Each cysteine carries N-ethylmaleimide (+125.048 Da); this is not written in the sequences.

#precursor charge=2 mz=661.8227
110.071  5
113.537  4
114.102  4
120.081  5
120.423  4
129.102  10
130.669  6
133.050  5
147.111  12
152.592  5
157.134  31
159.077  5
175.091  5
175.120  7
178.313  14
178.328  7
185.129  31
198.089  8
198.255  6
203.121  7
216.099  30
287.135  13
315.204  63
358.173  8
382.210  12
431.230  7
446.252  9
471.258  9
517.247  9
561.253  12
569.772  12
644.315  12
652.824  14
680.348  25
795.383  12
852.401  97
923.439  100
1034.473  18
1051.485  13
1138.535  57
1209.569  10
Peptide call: LASQAGDFSMPAK, probability 0.99
Modified residues: none; Chemical formula: C57H91N15O19S; Monoisotopic mass: 1321.6336 Da; Error: -2.1 ppm; Explained intensity: 86%; Bonds covered: 10 of 12; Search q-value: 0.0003; Neutral mass: 1321.631 Da; Order taken from the database: F8-S9, P11-A12
Assigned peaks:
110.071  5 = n/a
113.537  4 = n/a
114.102  4 = n/a
120.081  5 = F immonium
120.423  4 = n/a
129.102  10 = y(1)-H2O
130.669  6 = n/a
133.050  5 = n/a
147.111  12 = y(1)
152.592  5 = n/a
157.134  31 = a(2)
159.077  5 = internal-AS
175.091  5 = n/a
175.120  7 = n/a
178.313  14 = n/a
178.328  7 = n/a
185.129  31 = b(2)
198.089  8 = internal-SQ-H2O
198.255  6 = n/a
203.121  7 = n/a
216.099  30 = internal-SQ
287.135  13 = internal-ASQ
315.204  63 = y(3)
358.173  8 = internal-ASQA
382.210  12 = b(4)-H2O
431.230  7 = n/a
446.252  9 = y(4)
471.258  9 = b(5)
517.247  9 = y(10)-H2O++
561.253  12 = y(11)-NH3++
569.772  12 = y(11)++
644.315  12 = n/a
652.824  14 = parent-H2O++
680.348  25 = y(6)
795.383  12 = y(7)
852.401  97 = y(8)
923.439  100 = y(9)
1034.473  18 = y(10)-NH3
1051.485  13 = y(10)
1138.535  57 = y(11)
1209.569  10 = y(12)

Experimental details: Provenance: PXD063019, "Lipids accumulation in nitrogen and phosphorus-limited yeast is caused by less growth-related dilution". Species in the dataset: Yarrowia lipolytica and Rhodotorula toruloides. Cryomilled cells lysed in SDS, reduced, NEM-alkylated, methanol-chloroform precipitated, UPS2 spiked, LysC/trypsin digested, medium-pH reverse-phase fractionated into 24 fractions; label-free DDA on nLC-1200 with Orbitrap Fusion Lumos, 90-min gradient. Conditions of this sample: strain: IFO0880; material: cells; method: label-free data-dependent acquisition, Orbitrap Fusion Lumos. Enzyme used for proteolysis: trypsin. Fragmentation method: HCD.